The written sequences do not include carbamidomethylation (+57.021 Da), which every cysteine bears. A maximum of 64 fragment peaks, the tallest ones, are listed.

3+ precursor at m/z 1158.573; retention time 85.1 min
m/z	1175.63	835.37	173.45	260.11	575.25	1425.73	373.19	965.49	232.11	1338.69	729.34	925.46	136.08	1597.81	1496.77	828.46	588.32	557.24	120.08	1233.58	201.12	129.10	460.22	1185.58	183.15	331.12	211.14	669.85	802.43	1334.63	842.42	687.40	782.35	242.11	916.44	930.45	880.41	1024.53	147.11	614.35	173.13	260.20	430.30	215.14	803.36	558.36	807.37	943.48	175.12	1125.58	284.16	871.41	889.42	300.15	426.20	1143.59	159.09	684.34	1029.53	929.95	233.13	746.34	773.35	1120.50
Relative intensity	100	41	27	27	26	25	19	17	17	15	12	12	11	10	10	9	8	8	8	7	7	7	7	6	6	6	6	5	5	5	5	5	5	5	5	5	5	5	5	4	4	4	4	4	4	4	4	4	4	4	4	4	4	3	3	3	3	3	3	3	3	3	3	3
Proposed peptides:
1. CVLSDPYPSTLTNDLTVTASYPIYDEQGILK	99%
Mods: only the fixed ones; Chemical formula: C155H241N35O53S; Explained intensity: 72%; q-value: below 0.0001; Organism: Sulfurospirillum multivorans; Precursor neutral mass: 3472.697 Da; Order taken from the database: C1-V2, P6-Y7, P8-T10, N13-V17, P22-I23, G28-I29
Fragment ions: y1-H2O at 129.10, immonium Y at 136.08, y1 at 147.11, LS-CO internal at 173.13, PI-CO internal at 183.15, LS internal at 201.12, PI internal at 211.14, TL internal at 215.14, a2 at 232.11, b2 at 260.11, y2 at 260.20, TND internal at 331.12, b3 at 373.19, y4 at 430.30, b4 at 460.22, b5-H2O at 557.24, y5 at 558.36, b5 at 575.25, y10 2+ at 588.32, y11 2+ at 669.85, y6 at 687.40, PIYDEQ internal at 746.34, y7 at 802.43, a7 at 807.37, b7 at 835.37, y8 at 965.49, b10 at 1120.50, y10 at 1175.63, b11 at 1233.58, b12 at 1334.63, y11 at 1338.69, y12 at 1425.73, y13 at 1496.77, y14 at 1597.81

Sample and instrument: The study's record names Sulfurospirillum multivorans and Sulfurospirillum cavolei NBRC 109482. Proteomics of Sulfurospirillum multivorans and Sulfurospirillum cavolei to study fermentative hydrogen production. Cells were grown on pyruvate alone (fermentation) or pyruvate with fumarate as electron acceptor (respiration), and their proteomes were compared to identify the hydrogenase and enzymes involved in fermentation. Cells lysed by bead mill; crude extract run briefly into SDS gel, band excised, reduced, alkylated, trypsin digested, ZipTip desalted; nano-LC C18 90 min gradient, Orbitrap Fusion DDA with HCD. Conditions of this sample: material: cells; extract: crude extract, short SDS gel cleanup. For digestion, trypsin was used. Spectra were acquired by HCD fragmentation; the instrument was Orbitrap Fusion.